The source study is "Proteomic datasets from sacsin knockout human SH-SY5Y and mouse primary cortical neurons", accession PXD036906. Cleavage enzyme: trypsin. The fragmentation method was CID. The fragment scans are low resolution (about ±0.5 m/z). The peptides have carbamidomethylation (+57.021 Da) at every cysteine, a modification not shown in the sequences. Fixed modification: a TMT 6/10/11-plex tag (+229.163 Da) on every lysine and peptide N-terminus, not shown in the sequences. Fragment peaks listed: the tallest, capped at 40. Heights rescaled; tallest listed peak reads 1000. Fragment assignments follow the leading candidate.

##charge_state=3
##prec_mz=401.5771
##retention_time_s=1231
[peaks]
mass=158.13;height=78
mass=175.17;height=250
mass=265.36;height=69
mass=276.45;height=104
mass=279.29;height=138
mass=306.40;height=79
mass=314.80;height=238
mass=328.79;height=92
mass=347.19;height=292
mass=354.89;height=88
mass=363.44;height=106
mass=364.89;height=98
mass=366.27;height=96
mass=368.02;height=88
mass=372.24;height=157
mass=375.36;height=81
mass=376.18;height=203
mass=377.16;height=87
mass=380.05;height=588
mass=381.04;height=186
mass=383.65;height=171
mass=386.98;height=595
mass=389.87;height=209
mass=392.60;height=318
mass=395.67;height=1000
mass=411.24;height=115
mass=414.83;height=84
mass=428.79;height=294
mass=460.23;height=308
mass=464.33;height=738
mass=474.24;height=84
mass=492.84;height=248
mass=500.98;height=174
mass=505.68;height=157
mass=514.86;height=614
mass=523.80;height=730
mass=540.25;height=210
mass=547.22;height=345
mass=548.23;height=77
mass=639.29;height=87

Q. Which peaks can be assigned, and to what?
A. 158.13 y1-NH3, 175.17 y1, 265.36 y5-H2O++, 279.29 b3++, 328.79 b4++, 347.19 y3, 395.67 prec-H2O+++, 428.79 b6++, 460.23 y4, 464.33 b7++, 514.86 b8++, 540.25 b3-NH3, 547.22 y5, 548.23 y5 13C

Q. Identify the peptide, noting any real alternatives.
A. {"RGNVSLATR": "99%"}

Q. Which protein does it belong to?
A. Serine/threonine-protein kinase SMG1 (Smg1, Q8BKX6), residues 1433 to 1441.

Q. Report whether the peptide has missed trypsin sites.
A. Cleavage was missed after R1, for a total of 1.

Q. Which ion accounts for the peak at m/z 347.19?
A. m/z 347.19 is due to y3, that is, the last 3 residues (ATR), charge 1+.

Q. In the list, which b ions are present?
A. b3, b4, b6, b7 and b8.